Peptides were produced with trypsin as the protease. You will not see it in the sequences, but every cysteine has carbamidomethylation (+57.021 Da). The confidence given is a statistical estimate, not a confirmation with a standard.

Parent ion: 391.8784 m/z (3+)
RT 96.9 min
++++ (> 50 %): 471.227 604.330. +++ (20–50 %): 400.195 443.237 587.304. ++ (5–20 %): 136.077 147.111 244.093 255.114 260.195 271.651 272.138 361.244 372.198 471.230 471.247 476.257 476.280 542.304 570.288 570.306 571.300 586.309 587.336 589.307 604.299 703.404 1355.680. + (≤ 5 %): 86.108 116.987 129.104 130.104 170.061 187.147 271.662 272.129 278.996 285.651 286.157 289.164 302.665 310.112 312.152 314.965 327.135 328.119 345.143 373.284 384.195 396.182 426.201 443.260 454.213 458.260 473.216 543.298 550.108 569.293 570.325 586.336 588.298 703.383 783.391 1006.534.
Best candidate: DRQAVQDTIK
Certainty: high, 99%
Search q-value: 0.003
Peptide ends: one end was not made by the enzyme
Stretches of unproven order: D1-R2
Ion assignments:
- 604.330: y5
- 400.195: b3
- 587.304: y5-NH3
- 443.237: y8-NH3++
- 476.280: y4
- 361.244: y3
- 542.304: a5
- 570.306: b5
- 586.309: y5-H2O
- 260.195: y2
- 147.111: y1
- 703.404: y6
- 272.138: b2
- 372.198: a3
- 244.093: int(QD)
- 471.230: b4
- 345.143: int(QDT)
- 454.213: b4-NH3
- 302.665: y5++
- 285.651: b5++
- 458.260: y4-H2O